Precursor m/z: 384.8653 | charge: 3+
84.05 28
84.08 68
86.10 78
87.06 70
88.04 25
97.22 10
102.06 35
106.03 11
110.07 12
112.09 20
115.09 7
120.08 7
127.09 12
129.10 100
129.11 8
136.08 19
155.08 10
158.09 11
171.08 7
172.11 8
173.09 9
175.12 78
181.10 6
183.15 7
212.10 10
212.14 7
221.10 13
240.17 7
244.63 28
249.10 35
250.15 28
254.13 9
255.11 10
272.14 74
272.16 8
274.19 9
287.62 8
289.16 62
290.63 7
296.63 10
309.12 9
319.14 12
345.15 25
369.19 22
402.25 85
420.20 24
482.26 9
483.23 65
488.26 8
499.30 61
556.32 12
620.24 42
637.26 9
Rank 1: RDPNNGPLNR, probability 99%
Mods: none
Formula: C46H77N19O16
Error: -4.8 ppm
Explained intensity: 58%
Source protein: Molybdopterin oxidoreductase, iron-sulfur binding subunit (MXAN_6079, Q1CZF9)
Observed mass: 1151.574 Da
Assignments:
m/z 402.25: y3
m/z 175.12: y1
m/z 86.10: L/I immonium
m/z 272.14: b2
m/z 87.06: N immonium
m/z 483.23: b4
m/z 289.16: y2
m/z 499.30: y4
m/z 250.15: y4^2
m/z 88.04: D immonium
m/z 369.19: b3
m/z 112.09: R-17 immonium
m/z 319.14: b6-17^2
m/z 556.32: y5
m/z 127.09: int. GP-28
m/z 158.09: y1-17
m/z 212.10: int. PN
m/z 255.11: b2-17
m/z 155.08: int. GP
m/z 254.13: b2-18
m/z 637.26: b6-17
m/z 129.11: a1
m/z 290.63: b5-17^2

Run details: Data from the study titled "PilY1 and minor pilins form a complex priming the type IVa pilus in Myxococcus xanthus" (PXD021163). Derived from Myxococcus xanthus DK 1622. Recorded for this sample: strain: DK1622 derivative. Protein digestion was performed with trypsin. The instrument was Q Exactive.